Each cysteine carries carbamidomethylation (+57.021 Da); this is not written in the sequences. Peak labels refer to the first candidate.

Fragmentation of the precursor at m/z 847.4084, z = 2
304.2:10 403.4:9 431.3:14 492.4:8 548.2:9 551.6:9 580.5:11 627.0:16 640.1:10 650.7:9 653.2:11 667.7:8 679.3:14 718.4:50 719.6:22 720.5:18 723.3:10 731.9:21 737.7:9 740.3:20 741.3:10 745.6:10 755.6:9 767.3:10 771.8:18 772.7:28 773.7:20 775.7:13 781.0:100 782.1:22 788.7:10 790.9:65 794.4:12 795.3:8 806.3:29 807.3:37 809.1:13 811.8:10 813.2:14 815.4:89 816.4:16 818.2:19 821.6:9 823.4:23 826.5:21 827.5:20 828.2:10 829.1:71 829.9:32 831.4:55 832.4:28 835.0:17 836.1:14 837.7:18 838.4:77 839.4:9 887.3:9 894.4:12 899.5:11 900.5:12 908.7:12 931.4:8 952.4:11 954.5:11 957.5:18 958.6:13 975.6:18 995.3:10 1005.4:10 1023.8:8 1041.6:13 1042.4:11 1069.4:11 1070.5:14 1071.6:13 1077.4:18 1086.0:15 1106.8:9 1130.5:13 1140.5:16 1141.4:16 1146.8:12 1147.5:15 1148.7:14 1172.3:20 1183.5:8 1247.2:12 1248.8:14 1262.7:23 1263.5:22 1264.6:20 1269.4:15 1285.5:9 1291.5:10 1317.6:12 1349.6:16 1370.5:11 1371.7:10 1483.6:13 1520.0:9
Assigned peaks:
ion	m/z
y3	403.4
y5	679.3
y6	807.3
y7	954.5
y8	1069.4
y9	1140.5
y10	1269.4
y11	1370.5
y12	1483.6
y13^2	790.9
b7	740.3
b8	887.3
b11	1291.5
prec-H2O^2	838.4
b7 iso1	741.3
Proposed peptide: LPLTEADM[+15.9949]QFELDR
Match probability: 0.99
Chemical formula: C73H116N18O26S | Calculated monoisotopic mass: 1692.8029 Da | Precursor error: -0.4 ppm | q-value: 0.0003 | Protein match: Chorismate synthase (KP509_04G005500, A0A8T2UXA4) | Taxon: Ceratopteris richardii | Measured neutral mass: 1692.802 Da | Residues whose order the peaks leave open: F10-E11, L12-R14

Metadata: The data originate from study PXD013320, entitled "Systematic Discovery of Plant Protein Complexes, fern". The sample was prepared from Ceratopteris richardii. Experimental condition: run type: fraction series; material: frond extract; extract: native extract, size exclusion chromatography. Digestion protease: trypsin. Instrument: Orbitrap Fusion. The fragment scans are low resolution (about ±0.5 m/z).